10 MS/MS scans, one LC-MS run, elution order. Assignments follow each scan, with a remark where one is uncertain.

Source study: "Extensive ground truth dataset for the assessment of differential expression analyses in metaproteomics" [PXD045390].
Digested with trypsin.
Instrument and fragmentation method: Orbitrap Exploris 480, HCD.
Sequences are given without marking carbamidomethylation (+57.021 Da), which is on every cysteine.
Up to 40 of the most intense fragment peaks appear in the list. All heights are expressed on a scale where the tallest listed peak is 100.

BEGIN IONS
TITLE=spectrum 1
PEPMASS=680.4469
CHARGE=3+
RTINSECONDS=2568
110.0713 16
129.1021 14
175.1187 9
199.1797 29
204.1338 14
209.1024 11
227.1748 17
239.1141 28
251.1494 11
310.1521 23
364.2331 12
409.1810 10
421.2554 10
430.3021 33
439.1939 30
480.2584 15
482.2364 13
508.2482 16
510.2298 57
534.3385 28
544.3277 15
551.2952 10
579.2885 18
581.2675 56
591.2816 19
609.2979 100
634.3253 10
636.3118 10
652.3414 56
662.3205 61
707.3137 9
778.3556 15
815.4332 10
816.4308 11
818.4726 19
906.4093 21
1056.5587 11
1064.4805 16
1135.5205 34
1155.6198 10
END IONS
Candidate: no peptide assigned
Observed mass: 2038.319 Da
Seems to contain ions of: IIASAQAQM[Oxidation]QER (2+, m/z 681.34): y1 = 175.12; b2 = 227.17; y5 = 707.31; y6 = 778.36; y7 = 906.41; y9 = 1064.48; y10 = 1135.52

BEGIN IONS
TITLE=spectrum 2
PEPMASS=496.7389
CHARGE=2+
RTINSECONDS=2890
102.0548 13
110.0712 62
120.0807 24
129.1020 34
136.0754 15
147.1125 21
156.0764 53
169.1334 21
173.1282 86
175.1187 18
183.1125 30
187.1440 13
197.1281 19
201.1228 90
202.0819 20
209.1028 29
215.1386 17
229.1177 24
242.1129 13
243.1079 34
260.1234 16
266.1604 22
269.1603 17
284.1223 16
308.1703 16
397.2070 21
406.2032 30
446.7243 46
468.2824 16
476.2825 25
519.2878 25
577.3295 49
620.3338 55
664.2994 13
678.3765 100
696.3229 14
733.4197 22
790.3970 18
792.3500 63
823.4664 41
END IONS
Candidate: SLGADCIEK
Conf.: about even, 45%
Also possible: none found
Observed mass: 991.463 Da
Fragment annotation: y1 = 147.11; y5 = 664.30; y7 = 792.35; b2 = 201.12; y1-18 = 129.10; b2-18 = 183.11; a2 = 173.13; immonium E = 102.05
Probably mixed in: TGTLTIGSSR (2+, m/z 496.77): y1 = 175.12; b3 = 260.12; y4 = 406.20; y5 = 519.29; y6 = 620.33; y7 = 733.42

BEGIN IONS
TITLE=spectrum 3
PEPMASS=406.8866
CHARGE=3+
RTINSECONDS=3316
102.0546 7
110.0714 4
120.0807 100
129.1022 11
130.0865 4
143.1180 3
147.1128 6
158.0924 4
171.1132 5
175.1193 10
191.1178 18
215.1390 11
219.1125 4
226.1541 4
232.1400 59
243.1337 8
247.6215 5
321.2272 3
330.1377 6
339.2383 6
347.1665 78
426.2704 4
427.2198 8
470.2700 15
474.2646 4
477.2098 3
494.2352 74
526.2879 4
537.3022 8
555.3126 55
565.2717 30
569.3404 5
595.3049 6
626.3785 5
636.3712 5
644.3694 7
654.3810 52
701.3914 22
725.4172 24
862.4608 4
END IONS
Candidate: unassigned
Observed mass: 1217.638 Da

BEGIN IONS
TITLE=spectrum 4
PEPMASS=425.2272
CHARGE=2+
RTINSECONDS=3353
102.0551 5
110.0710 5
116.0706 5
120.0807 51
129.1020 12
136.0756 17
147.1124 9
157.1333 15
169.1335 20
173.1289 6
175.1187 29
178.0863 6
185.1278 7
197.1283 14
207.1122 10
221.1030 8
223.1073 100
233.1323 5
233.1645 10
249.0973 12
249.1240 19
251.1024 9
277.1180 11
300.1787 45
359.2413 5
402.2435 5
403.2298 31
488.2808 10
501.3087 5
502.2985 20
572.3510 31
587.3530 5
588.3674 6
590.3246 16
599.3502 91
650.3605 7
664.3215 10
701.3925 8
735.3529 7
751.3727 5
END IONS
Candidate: SYPVLDR
Conf.: about even, 60%
Also possible: none found
Observed mass: 848.440 Da
Fragment annotation: y1 = 175.12; y3 = 403.23; y4 = 502.30; y5 = 599.35; y5^2 = 300.18; b2 = 251.10; a2 = 223.11; int PV-28 = 169.13; int PV = 197.13; immonium Y = 136.08

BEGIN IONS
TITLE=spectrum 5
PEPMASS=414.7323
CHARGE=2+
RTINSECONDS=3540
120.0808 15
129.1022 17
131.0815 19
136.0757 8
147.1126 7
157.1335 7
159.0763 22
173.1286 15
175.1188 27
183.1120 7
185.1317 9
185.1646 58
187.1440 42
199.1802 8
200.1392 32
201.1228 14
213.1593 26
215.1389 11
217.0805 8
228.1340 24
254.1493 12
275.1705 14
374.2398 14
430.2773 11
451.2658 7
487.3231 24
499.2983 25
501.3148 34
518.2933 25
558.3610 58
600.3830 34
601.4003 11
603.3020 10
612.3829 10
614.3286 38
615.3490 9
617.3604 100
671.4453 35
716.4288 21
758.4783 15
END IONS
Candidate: TDLPNLR
Conf.: less likely, 25%
Also possible: none found
Observed mass: 827.450 Da
Fragment annotation: y1 = 175.12; y4 = 499.30; y5 = 612.38; b2 = 217.08
Probably mixed in: ASLALVGAK (2+, m/z 415.26): y1 = 147.11; b2 = 159.08; y3 = 275.17; y4 = 374.24; y5 = 487.32; y6 = 558.36; y7 = 671.45; y8 = 758.48

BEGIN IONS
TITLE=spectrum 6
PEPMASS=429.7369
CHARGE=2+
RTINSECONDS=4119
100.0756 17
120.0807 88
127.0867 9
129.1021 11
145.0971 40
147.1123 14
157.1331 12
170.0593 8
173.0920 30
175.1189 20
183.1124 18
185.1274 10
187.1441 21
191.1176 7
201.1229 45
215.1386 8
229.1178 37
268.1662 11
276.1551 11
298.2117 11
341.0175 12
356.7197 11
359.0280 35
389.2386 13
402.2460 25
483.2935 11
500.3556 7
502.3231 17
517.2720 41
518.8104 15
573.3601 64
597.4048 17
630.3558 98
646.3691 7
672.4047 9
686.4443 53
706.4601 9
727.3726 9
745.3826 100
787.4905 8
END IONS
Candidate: LDLDNIR
Conf.: highly likely, 90%
Also possible: none found
Modified residues: none
Observed mass: 857.459 Da
Fragment annotation: y1 = 175.12; y3 = 402.25; y4 = 517.27; y5 = 630.36; y6 = 745.38; b2 = 229.12; y6-18 = 727.37; a2 = 201.12

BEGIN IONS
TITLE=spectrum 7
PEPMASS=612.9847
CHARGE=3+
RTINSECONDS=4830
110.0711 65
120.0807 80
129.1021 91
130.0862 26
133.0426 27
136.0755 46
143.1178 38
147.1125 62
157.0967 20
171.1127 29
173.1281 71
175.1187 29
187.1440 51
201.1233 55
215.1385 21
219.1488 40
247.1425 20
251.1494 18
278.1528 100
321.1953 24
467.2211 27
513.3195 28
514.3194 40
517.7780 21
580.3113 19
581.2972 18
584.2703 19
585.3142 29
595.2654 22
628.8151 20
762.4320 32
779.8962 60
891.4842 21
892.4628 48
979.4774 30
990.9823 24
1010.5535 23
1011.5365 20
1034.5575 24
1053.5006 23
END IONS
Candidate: no reliable match
Observed mass: 1835.932 Da

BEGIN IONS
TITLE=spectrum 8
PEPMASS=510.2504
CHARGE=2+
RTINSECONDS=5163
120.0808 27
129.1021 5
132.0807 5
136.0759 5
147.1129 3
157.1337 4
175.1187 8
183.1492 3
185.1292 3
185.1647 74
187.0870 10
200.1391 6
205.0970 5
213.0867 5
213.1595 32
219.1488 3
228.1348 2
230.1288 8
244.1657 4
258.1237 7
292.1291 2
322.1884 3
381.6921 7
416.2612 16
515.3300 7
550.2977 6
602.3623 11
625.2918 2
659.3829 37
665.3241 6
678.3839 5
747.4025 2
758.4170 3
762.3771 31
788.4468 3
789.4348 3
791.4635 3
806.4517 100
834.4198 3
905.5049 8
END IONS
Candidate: AWPDEVFR
Conf.: highly likely, 85%
Also possible: none found
Modified residues: none
Observed mass: 1018.486 Da
Fragment annotation: y1 = 175.12; y2 = 322.19; y4 = 550.30; y5 = 665.32; y6 = 762.38; y6^2 = 381.69; b2 = 258.12; a2 = 230.13; immonium F = 120.08
Probably mixed in: LVFGSVGALR (2+, m/z 509.81): b2 = 213.16; y4 = 416.26; y5 = 515.33; y6 = 602.36; y7 = 659.38; y8 = 806.45

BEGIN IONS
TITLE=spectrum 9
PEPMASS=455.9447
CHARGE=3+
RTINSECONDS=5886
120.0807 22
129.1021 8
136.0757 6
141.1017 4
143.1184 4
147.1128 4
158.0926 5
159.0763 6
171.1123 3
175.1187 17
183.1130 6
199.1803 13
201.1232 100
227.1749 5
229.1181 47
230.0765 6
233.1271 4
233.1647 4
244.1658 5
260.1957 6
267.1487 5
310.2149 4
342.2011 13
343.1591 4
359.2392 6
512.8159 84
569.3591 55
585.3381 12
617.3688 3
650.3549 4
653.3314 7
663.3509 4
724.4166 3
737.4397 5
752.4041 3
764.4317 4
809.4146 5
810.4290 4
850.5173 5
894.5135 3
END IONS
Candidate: DLILGIRPEALR
Conf.: highly likely, 85%
Also possible: none found
Modified residues: none
Observed mass: 1364.812 Da
Fragment annotation: y1 = 175.12; y3 = 359.24; y5 = 585.34; y9^2 = 512.82; y10^2 = 569.36; b2 = 229.12; b3 = 342.20; y1-17 = 158.09; y8-17 = 894.51; a2 = 201.12; int LG-28 = 143.12; int LG = 171.11; int LI-28 = 199.18; int LI = 227.17

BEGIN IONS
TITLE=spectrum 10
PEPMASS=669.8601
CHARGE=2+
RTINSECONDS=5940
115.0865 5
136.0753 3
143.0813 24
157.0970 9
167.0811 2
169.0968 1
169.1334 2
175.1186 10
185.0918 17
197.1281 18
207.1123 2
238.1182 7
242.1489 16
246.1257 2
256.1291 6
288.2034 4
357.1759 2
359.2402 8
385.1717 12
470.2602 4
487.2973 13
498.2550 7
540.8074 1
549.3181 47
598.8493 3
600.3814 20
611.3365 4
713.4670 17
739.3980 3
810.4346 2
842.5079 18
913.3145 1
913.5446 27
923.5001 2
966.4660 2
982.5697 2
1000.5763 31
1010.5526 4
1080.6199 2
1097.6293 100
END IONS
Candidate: unassigned
Observed mass: 1337.706 Da
Seems to contain ions of: AAVPSAELLQAIR (2+, m/z 669.89): b2 = 143.08; y1 = 175.12; b3 = 242.15; y2 = 288.20; y3 = 359.24; y4 = 487.30; y5 = 600.38; y6 = 713.47; b8 = 739.40; y7 = 842.51; y8 = 913.54; y9 = 1000.58; y10 = 1097.63